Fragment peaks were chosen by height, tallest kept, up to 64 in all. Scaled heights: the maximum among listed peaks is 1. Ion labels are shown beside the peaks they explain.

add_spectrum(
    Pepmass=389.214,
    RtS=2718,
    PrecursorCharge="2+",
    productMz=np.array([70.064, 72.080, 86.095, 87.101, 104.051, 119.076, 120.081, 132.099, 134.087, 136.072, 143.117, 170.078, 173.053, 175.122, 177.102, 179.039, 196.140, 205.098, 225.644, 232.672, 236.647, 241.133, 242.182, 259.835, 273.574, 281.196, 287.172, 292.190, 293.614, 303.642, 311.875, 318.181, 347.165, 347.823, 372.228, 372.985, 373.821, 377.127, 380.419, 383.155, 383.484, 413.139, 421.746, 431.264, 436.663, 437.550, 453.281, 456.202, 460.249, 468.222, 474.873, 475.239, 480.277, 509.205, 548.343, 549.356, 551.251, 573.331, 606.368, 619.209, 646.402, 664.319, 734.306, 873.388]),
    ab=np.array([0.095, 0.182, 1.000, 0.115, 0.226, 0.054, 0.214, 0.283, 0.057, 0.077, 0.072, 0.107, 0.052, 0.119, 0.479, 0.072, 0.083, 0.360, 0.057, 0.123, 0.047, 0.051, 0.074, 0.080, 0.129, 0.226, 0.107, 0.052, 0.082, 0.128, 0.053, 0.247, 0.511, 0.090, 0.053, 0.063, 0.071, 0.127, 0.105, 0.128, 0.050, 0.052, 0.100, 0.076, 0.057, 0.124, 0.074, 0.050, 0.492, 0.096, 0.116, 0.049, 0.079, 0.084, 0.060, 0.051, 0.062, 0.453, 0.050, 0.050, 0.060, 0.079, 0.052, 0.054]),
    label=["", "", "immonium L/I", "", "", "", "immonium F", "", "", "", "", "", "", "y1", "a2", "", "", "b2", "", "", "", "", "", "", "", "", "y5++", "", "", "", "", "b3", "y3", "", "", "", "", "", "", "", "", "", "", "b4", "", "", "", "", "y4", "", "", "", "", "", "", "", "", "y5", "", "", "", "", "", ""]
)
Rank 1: GFILGDR
Est. probability: 0.85
Competing matches: none
Elemental formula: C35H56N10O10
Calculated mass: 776.4181 Da
Share of listed intensity explained: 47%
Cleavages seen: 4 of 6
Measured neutral mass: 776.413 Da
Order not shown by the fragments: G1-F2, G5-D6

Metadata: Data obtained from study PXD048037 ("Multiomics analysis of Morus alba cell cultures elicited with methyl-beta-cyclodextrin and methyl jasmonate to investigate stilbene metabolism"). The origin of the sample is Morus alba. Recorded for this sample: material: suspension culture cells; extract: total protein, phenol extraction, tryptic digest. Protease used: trypsin. Acquisition details: instrument 6550 iFunnel Q-TOF LC/MS, fragmentation CID.